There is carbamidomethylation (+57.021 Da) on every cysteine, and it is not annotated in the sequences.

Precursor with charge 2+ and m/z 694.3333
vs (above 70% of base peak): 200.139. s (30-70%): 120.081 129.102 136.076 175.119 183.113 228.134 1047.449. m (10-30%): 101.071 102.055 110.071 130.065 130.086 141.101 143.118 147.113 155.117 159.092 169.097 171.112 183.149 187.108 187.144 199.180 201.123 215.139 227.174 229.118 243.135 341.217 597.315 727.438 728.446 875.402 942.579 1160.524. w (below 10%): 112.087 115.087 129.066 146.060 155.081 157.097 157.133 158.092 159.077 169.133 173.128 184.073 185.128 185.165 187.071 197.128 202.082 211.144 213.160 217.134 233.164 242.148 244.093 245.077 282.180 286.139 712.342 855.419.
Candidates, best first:
* NLIGDYDGAFFR (prob. 0.99)
Chemical formula: C64H90N16O19 | Mass error: -3.4 ppm | Intensity explained: 51% | Backbone bonds with an ion: 6 of 11 | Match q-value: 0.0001 | Residues the ladder does not order: N1-L2, G4-D5, G8-F11
Identified fragments: 175.12 y1 | 597.32 y5 | 712.34 y6 | 875.40 y7 | 1047.45 y9 | 1160.52 y10 | 228.13 b2 | 341.22 b3 | 158.09 y1-NH3 | 200.14 a2 | 101.07 GA-CO internal | 129.07 GA internal | 143.12 IG-CO internal | 171.11 IG internal | 199.18 LI-CO internal | 227.17 LI internal | 244.09 DGA internal | 286.14 IGD internal | 112.09 imm. R-NH3 | 120.08 imm. F | 136.08 imm. Y

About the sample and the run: The sample was obtained from Phaeocystis antarctica. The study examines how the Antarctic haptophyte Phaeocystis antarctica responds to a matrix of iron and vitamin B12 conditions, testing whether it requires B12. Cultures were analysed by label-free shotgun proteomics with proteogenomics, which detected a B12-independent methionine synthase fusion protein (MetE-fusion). The protein sample was treated with trypsin for digestion. Spectra were acquired on Q Exactive.